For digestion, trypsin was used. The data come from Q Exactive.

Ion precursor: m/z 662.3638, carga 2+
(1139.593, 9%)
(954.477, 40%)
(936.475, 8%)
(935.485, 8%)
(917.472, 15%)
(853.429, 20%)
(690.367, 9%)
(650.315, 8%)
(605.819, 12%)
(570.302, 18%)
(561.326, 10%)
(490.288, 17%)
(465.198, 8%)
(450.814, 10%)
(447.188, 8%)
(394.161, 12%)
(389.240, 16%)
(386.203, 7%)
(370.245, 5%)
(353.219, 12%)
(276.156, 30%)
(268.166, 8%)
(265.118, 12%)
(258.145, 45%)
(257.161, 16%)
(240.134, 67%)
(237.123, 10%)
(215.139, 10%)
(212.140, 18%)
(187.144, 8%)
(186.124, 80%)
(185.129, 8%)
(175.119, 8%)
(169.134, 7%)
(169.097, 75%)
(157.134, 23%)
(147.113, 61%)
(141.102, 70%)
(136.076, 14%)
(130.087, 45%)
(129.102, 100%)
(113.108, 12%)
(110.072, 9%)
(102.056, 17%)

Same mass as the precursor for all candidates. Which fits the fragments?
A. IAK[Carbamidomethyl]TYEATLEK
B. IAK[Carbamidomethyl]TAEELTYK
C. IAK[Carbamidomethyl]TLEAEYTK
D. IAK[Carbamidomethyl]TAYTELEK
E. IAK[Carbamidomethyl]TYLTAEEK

Best fit: A
The b and y ion matches total 14 for A, 8 for B, 8 for C, 11 for D and 10 for E.

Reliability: 90%
Fragment ions: 102.056 [imm. E], 129.102 [y1-H2O], 130.087 [y1-NH3], 136.076 [imm. Y], 147.113 [y1], 157.134 [a2], 185.129 [b2], 187.144 [internal-TL-CO], 215.139 [internal-TL], 237.123 [internal-TY-CO], 257.161 [internal-AK[Carbamidomethyl]], 258.145 [y2-H2O], 265.118 [internal-TY], 276.156 [y2], 353.219 [b3-NH3], 370.245 [b3], 389.240 [y3], 394.161 [internal-TYE], 465.198 [internal-TYEA], 490.288 [y4], 561.326 [y5], 570.302 [y9^2+], 605.819 [y10^2+], 690.367 [y6], 853.429 [y7], 917.472 [b8-H2O], 935.485 [b8], 936.475 [y8-H2O], 954.477 [y8], 1139.593 [y9]